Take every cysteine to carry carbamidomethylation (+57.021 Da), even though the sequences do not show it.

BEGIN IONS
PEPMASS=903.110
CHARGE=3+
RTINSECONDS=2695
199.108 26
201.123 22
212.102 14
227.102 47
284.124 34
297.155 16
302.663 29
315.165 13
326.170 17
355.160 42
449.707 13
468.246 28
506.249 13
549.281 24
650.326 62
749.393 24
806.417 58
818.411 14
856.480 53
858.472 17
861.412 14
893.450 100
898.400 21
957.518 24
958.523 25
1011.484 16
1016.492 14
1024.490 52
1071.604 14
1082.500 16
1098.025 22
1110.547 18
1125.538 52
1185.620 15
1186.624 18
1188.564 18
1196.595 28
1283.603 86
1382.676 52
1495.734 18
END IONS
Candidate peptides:
- LSNPTYGDLNHLVSATMSGVTTCLR [high, 99%]
PTMs: only the fixed ones
Chemical formula: C114H187N33O39S2
Matched intensity: 55%
Backbone bonds with an ion: 13 of 24
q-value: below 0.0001
Species: Echinococcus multilocularis
Order taken from the database: L1-S2, P4-T5, G7-L12, S14-A15, T22-R25
Peak assignments:
199.108  int PT
201.123  b2
212.102  int NP
297.155  b3-H2O
315.165  b3
549.281  y4
650.326  y5
749.393  y6
806.417  y7
893.450  y8
1016.492  y19²⁺
1024.490  y9
1098.025  y20²⁺
1125.538  y10
1188.564  y22-NH3²⁺
1283.603  y12
1382.676  y13

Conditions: Sample species: Echinococcus multilocularis. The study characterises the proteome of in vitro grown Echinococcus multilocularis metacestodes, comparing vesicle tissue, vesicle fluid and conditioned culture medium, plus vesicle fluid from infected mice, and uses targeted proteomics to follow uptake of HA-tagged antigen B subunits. The sample: material: metacestode vesicle tissue; method: nanoLC C18, Q Exactive, data-dependent label-free. Cleavage enzyme: trypsin. Spectra were acquired by HCD fragmentation.